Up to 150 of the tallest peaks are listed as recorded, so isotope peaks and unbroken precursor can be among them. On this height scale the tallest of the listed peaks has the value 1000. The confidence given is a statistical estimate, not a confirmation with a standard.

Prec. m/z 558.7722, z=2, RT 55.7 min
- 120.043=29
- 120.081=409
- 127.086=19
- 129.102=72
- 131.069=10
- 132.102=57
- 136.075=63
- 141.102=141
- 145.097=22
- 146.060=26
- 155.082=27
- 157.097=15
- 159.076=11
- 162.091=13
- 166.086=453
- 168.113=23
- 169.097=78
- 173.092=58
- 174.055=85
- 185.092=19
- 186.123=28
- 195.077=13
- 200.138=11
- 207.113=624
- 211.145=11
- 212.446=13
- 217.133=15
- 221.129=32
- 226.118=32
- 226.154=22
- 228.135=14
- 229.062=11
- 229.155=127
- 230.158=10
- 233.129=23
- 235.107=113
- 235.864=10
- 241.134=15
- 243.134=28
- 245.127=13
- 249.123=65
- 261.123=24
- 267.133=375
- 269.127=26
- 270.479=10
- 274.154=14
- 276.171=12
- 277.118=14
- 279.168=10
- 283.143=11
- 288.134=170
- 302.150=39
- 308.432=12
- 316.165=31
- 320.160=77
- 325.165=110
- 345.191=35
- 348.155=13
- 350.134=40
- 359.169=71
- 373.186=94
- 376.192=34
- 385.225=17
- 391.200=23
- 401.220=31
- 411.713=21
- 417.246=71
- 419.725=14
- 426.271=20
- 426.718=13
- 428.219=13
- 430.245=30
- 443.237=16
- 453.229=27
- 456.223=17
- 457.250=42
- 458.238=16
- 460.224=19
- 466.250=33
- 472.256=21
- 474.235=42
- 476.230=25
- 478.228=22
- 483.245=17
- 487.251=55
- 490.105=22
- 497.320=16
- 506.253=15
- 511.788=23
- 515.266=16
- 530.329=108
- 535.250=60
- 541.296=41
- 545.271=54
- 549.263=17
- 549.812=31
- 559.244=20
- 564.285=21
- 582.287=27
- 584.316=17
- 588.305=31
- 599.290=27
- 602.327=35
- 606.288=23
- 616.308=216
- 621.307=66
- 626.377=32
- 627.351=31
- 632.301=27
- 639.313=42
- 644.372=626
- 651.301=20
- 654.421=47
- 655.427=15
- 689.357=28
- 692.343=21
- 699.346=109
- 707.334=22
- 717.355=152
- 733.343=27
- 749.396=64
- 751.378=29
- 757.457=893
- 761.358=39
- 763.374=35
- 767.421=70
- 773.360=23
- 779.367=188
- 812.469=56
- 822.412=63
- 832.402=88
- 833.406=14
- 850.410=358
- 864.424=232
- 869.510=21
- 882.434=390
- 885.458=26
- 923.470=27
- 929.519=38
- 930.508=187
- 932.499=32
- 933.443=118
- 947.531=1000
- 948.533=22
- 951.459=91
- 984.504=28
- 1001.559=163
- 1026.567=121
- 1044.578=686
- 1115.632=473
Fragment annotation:
y1: 166.09
y2: 267.13
y5: 582.29
y6: 639.31
y8: 882.43
b2: 235.11
b3: 350.13
b4: 478.23
b5: 535.25
b6: 632.30
b7: 779.37
b8: 850.41
b9: 951.46
b9^2: 476.23
y2-H2O: 249.12
y3-H2O: 320.16
y5-H2O: 564.29
y6-H2O: 621.31
y7-H2O: 749.40
y8-H2O: 864.42
y9-H2O^2: 506.25
b4-H2O: 460.22
b7-H2O: 761.36
b8-H2O: 832.40
b9-H2O: 933.44
a2: 207.11
a7: 751.38
a8: 822.41
internal-GPF: 302.15
internal-PFA: 316.17
internal-GPFA: 373.19
internal-KGPF: 430.25
imm. F: 120.08
b8-H2O+i: 833.41
Putative peptide: SFDKGPFATF, 0.99
Mods: none
Error: +1.0 ppm
Cleavages seen: 8 of 9
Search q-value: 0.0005
Protein: WD repeat-containing protein 82 (WDR82, Q6UXN9)
Organism: Homo sapiens
Measured neutral mass: 1115.530 Da

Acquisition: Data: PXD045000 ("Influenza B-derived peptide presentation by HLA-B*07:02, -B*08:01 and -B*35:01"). Organism: Homo sapiens. Experimental condition: strain: C1R.B*07:02; material: B-lymphoblastoid cells; genotype: transfected with HLA-B*07:02; treatment: uninfected; extract: HLA class I peptides immunopurified with W6/32 antibody; fraction: pool 5. Sample preparation did not include digestion with a protease. For these measurements the instrument was Q Exactive.